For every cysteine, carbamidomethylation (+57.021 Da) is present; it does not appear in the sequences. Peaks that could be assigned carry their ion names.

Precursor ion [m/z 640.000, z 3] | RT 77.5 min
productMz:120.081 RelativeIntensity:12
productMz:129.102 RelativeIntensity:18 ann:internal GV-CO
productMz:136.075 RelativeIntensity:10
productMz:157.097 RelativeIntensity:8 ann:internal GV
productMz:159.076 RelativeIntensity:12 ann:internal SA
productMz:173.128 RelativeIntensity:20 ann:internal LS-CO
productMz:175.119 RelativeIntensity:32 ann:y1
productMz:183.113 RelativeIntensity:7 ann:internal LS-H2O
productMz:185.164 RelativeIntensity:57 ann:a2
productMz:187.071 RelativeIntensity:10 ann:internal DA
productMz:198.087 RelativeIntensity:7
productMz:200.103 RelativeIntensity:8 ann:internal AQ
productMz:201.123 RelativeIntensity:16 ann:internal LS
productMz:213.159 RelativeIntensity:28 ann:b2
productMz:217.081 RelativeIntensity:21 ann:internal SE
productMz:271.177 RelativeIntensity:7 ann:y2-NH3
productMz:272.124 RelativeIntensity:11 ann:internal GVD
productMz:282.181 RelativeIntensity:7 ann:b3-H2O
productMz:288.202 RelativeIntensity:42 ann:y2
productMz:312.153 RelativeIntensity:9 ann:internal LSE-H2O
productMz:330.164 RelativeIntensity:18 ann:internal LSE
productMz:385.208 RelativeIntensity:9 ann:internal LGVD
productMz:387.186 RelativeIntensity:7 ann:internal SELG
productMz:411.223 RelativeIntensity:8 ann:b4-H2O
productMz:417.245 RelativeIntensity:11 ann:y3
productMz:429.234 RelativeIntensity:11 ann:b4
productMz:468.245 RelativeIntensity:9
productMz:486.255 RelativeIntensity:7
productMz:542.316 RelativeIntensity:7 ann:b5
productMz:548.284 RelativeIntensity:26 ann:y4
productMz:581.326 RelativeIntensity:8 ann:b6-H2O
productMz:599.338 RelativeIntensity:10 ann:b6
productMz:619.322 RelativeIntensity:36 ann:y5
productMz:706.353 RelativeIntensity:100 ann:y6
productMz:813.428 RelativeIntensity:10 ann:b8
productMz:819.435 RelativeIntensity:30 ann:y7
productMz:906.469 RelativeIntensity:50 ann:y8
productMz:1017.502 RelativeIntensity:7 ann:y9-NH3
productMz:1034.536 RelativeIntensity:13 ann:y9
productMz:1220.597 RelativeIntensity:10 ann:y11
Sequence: VLSELGVDAQSLSAMEIR
Match confidence: 99%
Formula: C81H140N22O29S
Monoisotopic mass: 1916.9877 Da
Intensity explained: 94%
Bonds covered: 15 of 17
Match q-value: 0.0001
Protein match: Isoleucine--tRNA ligase, mitochondrial (Iars2, Q8BIJ6)
Measured neutral mass: 1916.978 Da
Order taken from the database: V1-L2, S3-E4

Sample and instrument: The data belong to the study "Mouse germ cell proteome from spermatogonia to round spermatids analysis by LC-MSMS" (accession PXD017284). Species sampled: Mus musculus. Experimental condition: material: male germ cells; fraction: fraction 3. Digestion enzyme: trypsin. Setup: Q Exactive HF, HCD.